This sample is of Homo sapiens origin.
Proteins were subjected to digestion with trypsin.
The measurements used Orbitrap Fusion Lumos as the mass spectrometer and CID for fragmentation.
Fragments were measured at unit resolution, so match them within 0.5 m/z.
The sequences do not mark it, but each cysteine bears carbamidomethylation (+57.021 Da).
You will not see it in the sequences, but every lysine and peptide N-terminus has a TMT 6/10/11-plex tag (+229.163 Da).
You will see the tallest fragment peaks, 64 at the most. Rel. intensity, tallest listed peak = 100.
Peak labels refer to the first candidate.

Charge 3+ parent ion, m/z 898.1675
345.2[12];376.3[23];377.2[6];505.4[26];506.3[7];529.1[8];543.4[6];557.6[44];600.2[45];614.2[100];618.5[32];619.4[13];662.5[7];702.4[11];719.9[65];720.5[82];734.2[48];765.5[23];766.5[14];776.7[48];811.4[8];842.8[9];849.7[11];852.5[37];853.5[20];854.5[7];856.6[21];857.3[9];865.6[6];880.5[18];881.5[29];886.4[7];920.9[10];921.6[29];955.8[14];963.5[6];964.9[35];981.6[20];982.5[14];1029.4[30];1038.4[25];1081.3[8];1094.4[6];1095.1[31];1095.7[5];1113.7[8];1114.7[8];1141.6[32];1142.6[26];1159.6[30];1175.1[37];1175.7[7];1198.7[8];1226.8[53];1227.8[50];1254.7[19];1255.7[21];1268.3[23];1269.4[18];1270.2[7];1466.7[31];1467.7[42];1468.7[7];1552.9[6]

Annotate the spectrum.
345.2 is b(1); 376.3 is y(1); 377.2 is y(1) iso1; 505.4 is y(2); 506.3 is y(2) iso1; 529.1 is b(6)²⁺; 557.6 is b(7)²⁺; 614.2 is b(8)²⁺; 618.5 is y(3); 619.4 is y(3) iso1; 662.5 is b(9)²⁺; 702.4 is b(2); 719.9 is b(10)²⁺; 734.2 is y(10)²⁺; 765.5 is y(4); 766.5 is y(4) iso1; 776.7 is b(11)²⁺; 852.5 is y(5); 853.5 is y(5) iso1; 856.6 is b(12)²⁺; 920.9 is b(13)²⁺; 955.8 is b(14)-H2O²⁺; 963.5 is y(6)-H2O; 964.9 is b(14)²⁺; 981.6 is y(6); 982.5 is y(6) iso1; 1038.4 is b(15)²⁺; 1095.1 is b(16)²⁺; 1113.7 is b(7); 1141.6 is y(7); 1142.6 is y(7) iso1; 1159.6 is b(17)²⁺; 1175.1 is y(17)²⁺; 1198.7 is a(8); 1226.8 is b(8); 1227.8 is b(8) iso1; 1254.7 is y(8); 1466.7 is y(10)

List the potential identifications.
1. DKPLSGGLPDICESFLEK | 0.99

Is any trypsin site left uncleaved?
None present.

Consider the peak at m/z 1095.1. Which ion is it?
It is b(16)²⁺ at m/z 1095.1: the first 16 residues (DKPLSGGLPDICESFL), charge 2+.

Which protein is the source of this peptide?
tRNA (carboxymethyluridine(34)-5-O)-methyltransferase ALKBH8 (ALKBH8, Q96BT7), residues 193 to 210.

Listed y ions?
y1, y2, y3, y4, y5, y6, y7, y8, y10 and y17.